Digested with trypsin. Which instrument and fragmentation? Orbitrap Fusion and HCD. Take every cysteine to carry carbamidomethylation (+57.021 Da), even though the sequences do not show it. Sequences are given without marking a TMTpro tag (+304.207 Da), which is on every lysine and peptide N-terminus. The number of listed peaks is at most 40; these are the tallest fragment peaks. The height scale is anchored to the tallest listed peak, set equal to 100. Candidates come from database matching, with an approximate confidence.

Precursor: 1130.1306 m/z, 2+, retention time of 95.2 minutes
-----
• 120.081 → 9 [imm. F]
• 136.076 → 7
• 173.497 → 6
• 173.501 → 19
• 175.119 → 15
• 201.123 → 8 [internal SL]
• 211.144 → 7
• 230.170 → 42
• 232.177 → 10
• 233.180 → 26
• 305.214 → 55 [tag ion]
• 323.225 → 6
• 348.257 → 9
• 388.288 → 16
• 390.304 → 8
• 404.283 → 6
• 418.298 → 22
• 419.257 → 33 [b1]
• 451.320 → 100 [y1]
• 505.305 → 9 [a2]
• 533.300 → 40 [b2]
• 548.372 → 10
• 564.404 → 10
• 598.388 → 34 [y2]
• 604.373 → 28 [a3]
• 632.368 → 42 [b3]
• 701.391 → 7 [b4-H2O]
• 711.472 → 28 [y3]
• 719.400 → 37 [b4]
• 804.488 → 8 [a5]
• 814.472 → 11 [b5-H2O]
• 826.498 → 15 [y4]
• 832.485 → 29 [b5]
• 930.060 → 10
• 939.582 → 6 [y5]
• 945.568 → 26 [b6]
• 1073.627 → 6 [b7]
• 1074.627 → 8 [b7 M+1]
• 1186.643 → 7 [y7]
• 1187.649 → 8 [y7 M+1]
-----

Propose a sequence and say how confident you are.
NNVSLLQSCIDLFK 0.99

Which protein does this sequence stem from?
Sorting nexin-5 (Snx5, B1H267), residues 389 to 402; it is shared, with other genes numbering 1.

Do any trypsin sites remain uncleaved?
None.

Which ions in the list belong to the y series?
y1, y2, y3, y4, y5 and y7.